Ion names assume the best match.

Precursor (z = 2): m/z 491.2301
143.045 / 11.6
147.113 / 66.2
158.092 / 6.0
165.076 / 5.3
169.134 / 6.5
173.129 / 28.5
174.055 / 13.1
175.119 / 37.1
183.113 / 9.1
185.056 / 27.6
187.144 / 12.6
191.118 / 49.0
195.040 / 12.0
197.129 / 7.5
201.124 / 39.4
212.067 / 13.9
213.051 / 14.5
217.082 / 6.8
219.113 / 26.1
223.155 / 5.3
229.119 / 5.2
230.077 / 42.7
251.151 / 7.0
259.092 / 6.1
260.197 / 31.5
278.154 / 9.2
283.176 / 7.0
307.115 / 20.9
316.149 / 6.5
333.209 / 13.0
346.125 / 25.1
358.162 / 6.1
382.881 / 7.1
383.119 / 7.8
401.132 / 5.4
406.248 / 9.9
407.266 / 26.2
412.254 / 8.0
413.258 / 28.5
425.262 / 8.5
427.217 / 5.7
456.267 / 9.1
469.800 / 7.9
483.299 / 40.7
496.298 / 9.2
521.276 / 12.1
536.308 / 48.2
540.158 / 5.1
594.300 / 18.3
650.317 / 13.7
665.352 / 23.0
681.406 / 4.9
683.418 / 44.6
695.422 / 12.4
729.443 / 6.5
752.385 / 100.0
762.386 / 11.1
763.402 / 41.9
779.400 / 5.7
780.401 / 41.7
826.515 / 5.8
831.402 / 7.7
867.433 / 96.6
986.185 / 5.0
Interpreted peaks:
147.113 → y_1
212.067 → b_2-H2O
213.051 → b_2-NH3
230.077 → b_2
260.197 → y_2
346.125 → internal SEE
407.266 → y_3
536.308 → y_4
665.352 → y_5
752.385 → y_6
Ranking: {"DNSEEFLK": "99%"}
Modifications: none
Bond coverage: 6 of 7
Protein match: Ataxin-2 (Atxn2, O70305)
Organism: Mus musculus
Neutral mass: 980.446 Da

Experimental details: organism=Mus musculus. Sample details: material: RNA pull-down eluate from differentiated neuronal cell lysate; extract: desthiobiotinylated RNA affinity purification. Digestion of the proteins employed trypsin. What were the spectra measured on? Q Exactive HF. Where isotope peaks gave a fragment's charge, it was converted to its singly charged m/z.